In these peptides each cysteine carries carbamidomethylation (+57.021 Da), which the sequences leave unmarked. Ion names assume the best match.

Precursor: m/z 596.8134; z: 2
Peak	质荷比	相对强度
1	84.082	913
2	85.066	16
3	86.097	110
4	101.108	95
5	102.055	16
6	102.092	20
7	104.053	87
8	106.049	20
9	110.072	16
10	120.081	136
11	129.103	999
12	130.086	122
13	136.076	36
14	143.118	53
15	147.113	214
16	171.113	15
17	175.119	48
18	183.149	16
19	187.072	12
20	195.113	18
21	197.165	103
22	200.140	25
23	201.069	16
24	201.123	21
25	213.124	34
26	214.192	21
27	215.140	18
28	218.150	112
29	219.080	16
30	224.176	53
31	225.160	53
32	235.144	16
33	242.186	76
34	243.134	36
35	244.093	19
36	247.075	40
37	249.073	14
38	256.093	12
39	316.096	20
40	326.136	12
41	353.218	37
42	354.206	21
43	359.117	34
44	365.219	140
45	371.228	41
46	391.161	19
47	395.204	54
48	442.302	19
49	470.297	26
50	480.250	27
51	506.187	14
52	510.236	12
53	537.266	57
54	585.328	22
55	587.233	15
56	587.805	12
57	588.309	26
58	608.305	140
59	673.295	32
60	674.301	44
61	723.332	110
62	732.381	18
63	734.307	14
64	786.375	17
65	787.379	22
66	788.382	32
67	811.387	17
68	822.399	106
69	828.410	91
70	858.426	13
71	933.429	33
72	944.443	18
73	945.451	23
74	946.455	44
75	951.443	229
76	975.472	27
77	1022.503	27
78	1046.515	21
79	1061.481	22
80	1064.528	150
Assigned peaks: 84.082 [immonium K-NH3] | 86.097 [immonium L/I] | 101.108 [a1] | 102.055 [immonium E] | 120.081 [immonium F] | 129.103 [y1-H2O] | 130.086 [y1-NH3] | 147.113 [y1] | 187.072 [internal-DA] | 200.140 [y2-H2O] | 201.123 [y2-NH3] | 214.192 [a2] | 215.140 [internal-LE-CO] | 218.150 [y2] | 224.176 [b2-H2O] | 225.160 [b2-NH3] | 242.186 [b2] | 243.134 [internal-LE] | 244.093 [internal-DAG] | 353.218 [b3-H2O] | 354.206 [b3-NH3] | 359.117 [internal-DAGD] | 365.219 [y3] | 371.228 [b3] | 391.161 [internal-AGDF] | 442.302 [a4] | 470.297 [b4] | 480.250 [y4] | 537.266 [y5] | 585.328 [b5] | 587.805 [p-H2O^2+] | 608.305 [y6] | 723.332 [y7] | 811.387 [b8-NH3] | 822.399 [y8] | 828.410 [b8] | 933.429 [y9-H2O] | 951.443 [y9] | 975.472 [b9] | 1046.515 [b10] | 1064.528 [y10]
Peptide matches:
1. KLEVDAGDFAK: 99%
PTMs: none
Molecular formula: C53H85N13O18
Calculated monoisotopic mass: 1191.6136 Da
Precursor mass error: -1.1 ppm
Explained intensity: 80%
Likely interfering peptide: MDSAIYDGYR, charge 2, m/z 595.76; its peaks: 175.119 [y1] | 247.075 [b2] | 395.204 [y3] | 673.295 [y5] | 786.375 [y6] | 944.443 [y8]

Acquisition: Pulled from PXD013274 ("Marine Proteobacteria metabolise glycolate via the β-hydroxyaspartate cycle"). Taxon: Paracoccus denitrificans PD1222. Sample conditions: strain: PD1222; material: cells; time: mid-exponential phase; extract: SDS lysate, tryptic peptides (SP3). Peptides were produced with trypsin as the protease. What were the spectra measured on? Q Exactive.